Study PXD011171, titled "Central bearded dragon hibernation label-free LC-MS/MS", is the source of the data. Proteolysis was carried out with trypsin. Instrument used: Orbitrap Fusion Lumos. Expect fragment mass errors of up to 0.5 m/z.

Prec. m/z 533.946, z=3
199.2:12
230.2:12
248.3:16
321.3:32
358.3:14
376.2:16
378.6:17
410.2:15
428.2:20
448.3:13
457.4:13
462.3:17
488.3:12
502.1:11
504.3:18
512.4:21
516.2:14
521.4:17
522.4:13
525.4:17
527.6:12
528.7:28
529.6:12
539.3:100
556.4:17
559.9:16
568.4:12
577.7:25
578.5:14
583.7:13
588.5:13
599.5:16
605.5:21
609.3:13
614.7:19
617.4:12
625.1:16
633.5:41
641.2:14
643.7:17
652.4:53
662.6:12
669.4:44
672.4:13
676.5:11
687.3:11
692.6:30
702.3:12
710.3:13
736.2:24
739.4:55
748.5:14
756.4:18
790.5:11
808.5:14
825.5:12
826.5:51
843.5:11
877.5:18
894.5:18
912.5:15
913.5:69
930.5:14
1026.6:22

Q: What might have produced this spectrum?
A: ESTQKISSSLYQTK, 99%

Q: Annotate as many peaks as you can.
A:
248.3: y2
376.2: y3
539.3: y4
652.4: y5
739.4: y6
826.5: y7
913.5: y8
457.4: y8^2
1026.6: y9
692.6: y12^2
736.2: y13^2
687.3: b6
230.2: y2-H2O
199.2: b2-H2O
428.2: b4-H2O
669.4: b6-H2O
756.4: b7-H2O
843.5: b8-H2O
930.5: b9-H2O

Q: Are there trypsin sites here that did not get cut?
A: Yes, 1: after K5.

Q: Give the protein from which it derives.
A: Synaptopodin-2 isoform X1 (SYNPO2, A0A6J0SQE1), residues 536 to 549.

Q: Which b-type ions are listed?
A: b6.